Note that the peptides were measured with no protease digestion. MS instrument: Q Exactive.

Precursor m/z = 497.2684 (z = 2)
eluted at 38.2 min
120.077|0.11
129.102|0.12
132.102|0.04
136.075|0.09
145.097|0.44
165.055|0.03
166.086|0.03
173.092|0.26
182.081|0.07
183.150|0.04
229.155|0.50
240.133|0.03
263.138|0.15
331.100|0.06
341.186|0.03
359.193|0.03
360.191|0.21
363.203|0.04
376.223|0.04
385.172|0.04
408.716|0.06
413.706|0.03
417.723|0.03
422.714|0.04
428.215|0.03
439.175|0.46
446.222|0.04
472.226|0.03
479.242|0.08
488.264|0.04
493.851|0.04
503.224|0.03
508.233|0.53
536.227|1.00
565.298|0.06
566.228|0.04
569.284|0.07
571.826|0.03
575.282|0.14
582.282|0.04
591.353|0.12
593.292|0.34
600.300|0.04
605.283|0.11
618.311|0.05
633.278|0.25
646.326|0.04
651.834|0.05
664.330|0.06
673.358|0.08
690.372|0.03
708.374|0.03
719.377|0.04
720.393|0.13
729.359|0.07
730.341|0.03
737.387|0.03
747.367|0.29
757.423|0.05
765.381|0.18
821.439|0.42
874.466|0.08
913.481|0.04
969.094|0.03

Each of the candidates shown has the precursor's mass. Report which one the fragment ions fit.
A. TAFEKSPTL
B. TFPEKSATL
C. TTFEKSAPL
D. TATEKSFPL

Option D, TATEKSFPL. Matched b and y fragment ions: 4 for A, 1 for B, 3 for C and 9 for D.

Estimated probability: 99%
Peak annotations:
mz,ion
132.102,y1 +L
229.155,y2 +P
376.223,y3 +F
591.353,y5 +KS
720.393,y6 +E
821.439,y7 +T
173.092,b2 +TA
618.311,b6
765.381,b7 +F
874.466,y8-H2O
385.172,b4-H2O
600.300,b6-H2O
747.367,b7-H2O
422.714,b8-H2O++
145.097,a2
737.387,a7
488.264,precursor-H2O++
359.193,internal TEK
363.203,internal KSF
446.222,internal TEKS
Another precursor seems to contribute: HPM[Oxidation]GPPPPF (2+, m/z 496.74): y1 166.086, y2 263.138, y3 360.191, b4 439.175, b5 536.227, b6 633.278